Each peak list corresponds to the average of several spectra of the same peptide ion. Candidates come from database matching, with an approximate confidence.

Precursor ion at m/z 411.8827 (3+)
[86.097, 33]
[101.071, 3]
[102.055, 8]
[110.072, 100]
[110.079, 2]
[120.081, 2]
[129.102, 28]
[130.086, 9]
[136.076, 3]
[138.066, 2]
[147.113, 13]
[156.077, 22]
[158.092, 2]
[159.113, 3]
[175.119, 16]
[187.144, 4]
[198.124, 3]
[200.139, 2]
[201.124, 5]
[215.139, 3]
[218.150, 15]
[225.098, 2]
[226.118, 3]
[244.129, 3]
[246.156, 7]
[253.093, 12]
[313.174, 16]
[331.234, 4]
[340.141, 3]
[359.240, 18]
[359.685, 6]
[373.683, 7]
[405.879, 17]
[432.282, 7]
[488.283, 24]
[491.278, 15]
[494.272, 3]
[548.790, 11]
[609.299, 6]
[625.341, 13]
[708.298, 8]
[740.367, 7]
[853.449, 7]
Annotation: y1 175.119, y2 246.156, y3 359.240, y4 488.283, y5 625.341, y5^2+ 313.174, y6 740.367, y7 853.449, y8^2+ 491.278, y9^2+ 548.790, b2 253.093, b4 494.272, b5 609.299, b6^2+ 373.683, y1-NH3 158.092, a2 225.098, precursor-H2O^3+ 405.879, N[Deamidated]K internal 244.129, immonium L/I 86.097, immonium E 102.055, immonium H 110.072
Candidate sequences:
1) HN[Deamidated]KLDHEIAR 0.99
Modified residues: deamidation on N2 | Molecular formula: C52H84N18O17 | Monoisotopic mass: 1232.6262 Da | Explained intensity: 69% | Bonds covered: 9 of 9 | Protein match: Uncharacterized protein YdcH (ydcH, P0ACW6) | Protein's organism: Escherichia coli

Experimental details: The sample was obtained from Escherichia coli. For these spectra the fragmentation method was HCD.